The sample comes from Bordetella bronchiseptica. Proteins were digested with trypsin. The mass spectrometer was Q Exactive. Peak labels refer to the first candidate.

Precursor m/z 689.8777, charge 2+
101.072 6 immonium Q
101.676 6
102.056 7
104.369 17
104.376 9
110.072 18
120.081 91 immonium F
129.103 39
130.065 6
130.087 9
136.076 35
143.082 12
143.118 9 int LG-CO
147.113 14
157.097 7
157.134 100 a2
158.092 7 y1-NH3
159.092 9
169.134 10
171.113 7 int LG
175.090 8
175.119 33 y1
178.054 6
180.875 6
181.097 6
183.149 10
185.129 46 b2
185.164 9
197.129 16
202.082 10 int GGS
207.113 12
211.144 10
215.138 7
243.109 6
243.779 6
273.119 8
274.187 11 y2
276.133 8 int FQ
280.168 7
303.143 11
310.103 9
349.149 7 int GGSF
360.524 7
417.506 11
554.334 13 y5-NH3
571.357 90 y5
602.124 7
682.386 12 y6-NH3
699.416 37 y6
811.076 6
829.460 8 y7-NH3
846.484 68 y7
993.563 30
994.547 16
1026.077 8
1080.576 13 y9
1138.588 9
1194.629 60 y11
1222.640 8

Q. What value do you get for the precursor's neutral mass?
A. Result 1377.741 Da; calc: (m/z − 1.00728) × 2.

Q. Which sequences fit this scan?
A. ALGGSFFQPTVVR
Confidence: secure

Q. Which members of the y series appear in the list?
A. y1, y2, y5, y6, y7, y9 and y11.